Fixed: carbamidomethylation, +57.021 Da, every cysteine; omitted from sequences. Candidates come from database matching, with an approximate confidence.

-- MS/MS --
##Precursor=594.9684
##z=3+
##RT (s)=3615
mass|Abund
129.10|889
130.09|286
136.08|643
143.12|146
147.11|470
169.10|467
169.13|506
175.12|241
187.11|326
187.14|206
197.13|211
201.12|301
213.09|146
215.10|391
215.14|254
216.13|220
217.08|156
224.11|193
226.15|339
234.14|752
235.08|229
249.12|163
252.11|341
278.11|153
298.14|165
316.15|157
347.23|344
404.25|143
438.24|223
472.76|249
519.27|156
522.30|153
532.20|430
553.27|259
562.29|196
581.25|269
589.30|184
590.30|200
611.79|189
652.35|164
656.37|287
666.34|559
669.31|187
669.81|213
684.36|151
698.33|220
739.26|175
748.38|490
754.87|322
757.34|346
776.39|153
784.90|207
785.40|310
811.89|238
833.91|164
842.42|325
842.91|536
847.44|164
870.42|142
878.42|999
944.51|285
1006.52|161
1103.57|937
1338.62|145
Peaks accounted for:
y1+ +K: 147.11
y2+ +S: 234.14
y3+ +I: 347.23
y5+ +GD: 519.27
y6+ +F: 666.34
y8+ +PD: 878.42
y9+ +K: 1006.52
y10+ +P: 1103.57
y14++: 784.90
y15++ +D: 842.42
b2+ +VD: 215.10
b3+ +T: 316.15
y1-H2O+: 129.10
y1-NH3+: 130.09
y2-H2O+: 216.13
y14-NH3++: 776.39
y15-NH3++: 833.91
b3-H2O+: 298.14
a2+: 187.11
precursor-NH3+++: 589.30
internal-PDFGD: 532.20
y14++ iso1: 785.40
y15++ iso1: 842.91
Interpretation: VDTINHPKPDFGDISK (confidence 0.90)
Mods: none
Intensity explained: 47%
Bond coverage: 11 of 15
Organism: Mytilus edulis

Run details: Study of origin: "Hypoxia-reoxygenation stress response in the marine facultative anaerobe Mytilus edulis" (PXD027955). The sample under study is from Mytilus edulis. Digest: trypsin. The mass spectrometer used for acquisition was Q Exactive.